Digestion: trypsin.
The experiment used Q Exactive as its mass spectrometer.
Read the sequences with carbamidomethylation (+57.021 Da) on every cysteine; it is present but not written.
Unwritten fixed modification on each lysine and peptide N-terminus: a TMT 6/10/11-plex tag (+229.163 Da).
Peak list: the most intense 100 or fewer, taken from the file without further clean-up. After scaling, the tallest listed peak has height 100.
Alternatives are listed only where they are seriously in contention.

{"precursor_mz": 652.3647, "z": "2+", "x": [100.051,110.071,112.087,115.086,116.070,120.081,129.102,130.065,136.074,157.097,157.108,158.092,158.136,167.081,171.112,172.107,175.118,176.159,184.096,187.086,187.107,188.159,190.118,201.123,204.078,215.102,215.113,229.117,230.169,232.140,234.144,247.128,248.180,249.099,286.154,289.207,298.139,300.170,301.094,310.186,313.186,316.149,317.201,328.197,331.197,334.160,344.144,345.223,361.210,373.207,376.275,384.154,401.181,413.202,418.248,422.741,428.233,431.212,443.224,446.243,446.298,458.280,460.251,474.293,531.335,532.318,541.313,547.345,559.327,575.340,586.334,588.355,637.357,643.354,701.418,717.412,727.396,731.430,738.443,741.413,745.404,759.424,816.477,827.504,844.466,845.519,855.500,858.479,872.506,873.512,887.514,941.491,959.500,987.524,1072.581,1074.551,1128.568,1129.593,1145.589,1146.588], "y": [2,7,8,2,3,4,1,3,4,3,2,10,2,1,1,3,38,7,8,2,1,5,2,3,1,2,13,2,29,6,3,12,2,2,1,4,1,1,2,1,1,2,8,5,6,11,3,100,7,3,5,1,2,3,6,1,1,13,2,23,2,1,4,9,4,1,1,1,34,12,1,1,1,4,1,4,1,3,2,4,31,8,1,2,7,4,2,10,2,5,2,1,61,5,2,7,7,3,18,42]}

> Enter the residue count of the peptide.
It has 9 residues.

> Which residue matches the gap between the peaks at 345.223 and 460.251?
The two peaks differ by 115.028; this matches aspartate (D), residue mass 115.027.

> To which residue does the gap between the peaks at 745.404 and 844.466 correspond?
Subtraction gives 99.062, which matches the residue mass of valine (V) (99.068).

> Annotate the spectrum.
y1 175.118, y2 232.140, y3 345.223, y4 460.251, y7 858.479, y8 987.524, b1 317.201, b2 446.243, b3 559.327, b4 745.404, b5 844.466, b6 959.500, b7 1072.581, y1-H2O 157.108, y1-NH3 158.092, y2-NH3 215.113, y3-NH3 328.197, y4-NH3 443.224, b2-H2O 428.233, b3-H2O 541.313, b4-H2O 727.396, b6-H2O 941.491, a1 289.207, a2 418.248, a3 531.335, a4 717.412, a5 816.477, p-H2O^2 643.354, int. IG 171.112, int. VD-CO 187.107, int. DI-CO 201.123, int. VD 215.102, int. DI 229.117, int. WV 286.154, int. LW 300.170, int. WVD 401.181, imm R-NH3 112.087, intact tag 230.169

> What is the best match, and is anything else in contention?
SELWVDIGR
Certainty: 0.99